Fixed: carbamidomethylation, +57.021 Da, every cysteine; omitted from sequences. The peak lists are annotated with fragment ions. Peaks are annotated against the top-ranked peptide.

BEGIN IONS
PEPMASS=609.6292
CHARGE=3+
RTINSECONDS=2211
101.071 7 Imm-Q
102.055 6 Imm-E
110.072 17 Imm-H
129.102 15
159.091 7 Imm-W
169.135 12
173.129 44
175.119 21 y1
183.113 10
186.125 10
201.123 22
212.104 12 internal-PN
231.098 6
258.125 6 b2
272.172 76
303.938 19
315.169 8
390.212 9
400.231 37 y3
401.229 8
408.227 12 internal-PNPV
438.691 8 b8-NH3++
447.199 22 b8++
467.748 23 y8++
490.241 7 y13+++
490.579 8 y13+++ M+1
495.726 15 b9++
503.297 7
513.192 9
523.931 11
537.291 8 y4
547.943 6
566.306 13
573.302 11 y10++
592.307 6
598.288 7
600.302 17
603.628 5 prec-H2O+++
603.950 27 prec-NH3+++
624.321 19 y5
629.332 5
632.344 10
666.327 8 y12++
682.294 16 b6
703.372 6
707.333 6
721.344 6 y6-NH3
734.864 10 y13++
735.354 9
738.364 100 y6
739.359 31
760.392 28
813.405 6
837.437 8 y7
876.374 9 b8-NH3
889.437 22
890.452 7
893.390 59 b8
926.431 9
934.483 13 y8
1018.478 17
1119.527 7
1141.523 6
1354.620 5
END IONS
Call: WATHGEPNPVNSHPQR
ID confidence: confident
Modifications: none
Elemental formula: C79H115N27O24
Monoisotopic mass: 1825.8608 Da
Share of listed intensity explained: 51%
Backbone bonds with an ion: 11 of 15
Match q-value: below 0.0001
Source protein: Glutamine--fructose-6-phosphate aminotransferase [isomerizing] 1 (Gfpt1, P47856)
Apparently also in the isolation window: VTEEGAELSQR [z=2] - b2 201.123, y3 390.212, y4 503.297, y6 703.372, y7 760.392, y8 889.437, y9 1018.478, y10 1119.527

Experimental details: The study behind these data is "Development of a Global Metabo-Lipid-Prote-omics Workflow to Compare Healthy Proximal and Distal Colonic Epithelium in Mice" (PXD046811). Sampled organism(s): Mus musculus. The sample: genotype: wild type; health: healthy. The sample was digested using trypsin. Acquisition: HCD on Q Exactive HF-X.